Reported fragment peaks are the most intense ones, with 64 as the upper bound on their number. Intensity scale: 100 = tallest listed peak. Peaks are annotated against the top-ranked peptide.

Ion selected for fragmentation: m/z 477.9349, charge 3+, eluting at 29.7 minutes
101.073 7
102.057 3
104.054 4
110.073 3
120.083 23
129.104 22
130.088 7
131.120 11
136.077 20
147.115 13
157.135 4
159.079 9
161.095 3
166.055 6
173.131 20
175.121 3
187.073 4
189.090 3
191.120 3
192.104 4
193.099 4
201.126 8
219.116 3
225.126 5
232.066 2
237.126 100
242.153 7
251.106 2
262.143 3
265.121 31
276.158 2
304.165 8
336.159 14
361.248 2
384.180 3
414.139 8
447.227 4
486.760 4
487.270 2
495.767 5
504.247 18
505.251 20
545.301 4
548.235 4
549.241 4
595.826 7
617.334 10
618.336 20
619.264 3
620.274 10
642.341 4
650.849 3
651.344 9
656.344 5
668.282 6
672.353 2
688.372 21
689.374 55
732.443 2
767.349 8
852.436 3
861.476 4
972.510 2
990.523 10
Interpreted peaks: 147.12 y1, 361.25 y3, 732.44 y6, 861.48 y7, 990.52 y8, 495.77 y8²⁺, 545.30 y9²⁺, 595.83 y10²⁺, 242.15 b2, 129.10 y1-H2O, 130.09 y1-NH3, 972.51 y8-H2O, 486.76 y8-H2O²⁺, 650.85 y11-H2O²⁺, 651.34 y11-NH3²⁺, 225.13 b2-NH3, 101.07 Imm-Q, 102.06 Imm-E
Candidates:
- LQTVEEENKTLK (90%)
Chemical formula: C61H106N16O23
Calculated mass: 1430.7617 Da
Intensity explained: 19%
Bond coverage: 7 of 11
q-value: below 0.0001
Precursor neutral mass: 1430.783 Da

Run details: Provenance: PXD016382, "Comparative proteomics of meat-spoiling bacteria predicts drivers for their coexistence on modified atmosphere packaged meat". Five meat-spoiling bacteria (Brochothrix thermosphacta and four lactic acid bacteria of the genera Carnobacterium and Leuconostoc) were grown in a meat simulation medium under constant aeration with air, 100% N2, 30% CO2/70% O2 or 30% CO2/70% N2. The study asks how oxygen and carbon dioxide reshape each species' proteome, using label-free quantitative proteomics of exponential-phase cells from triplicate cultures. The proteins had been digested by trypsin. Setup: Q Exactive HF-X, HCD.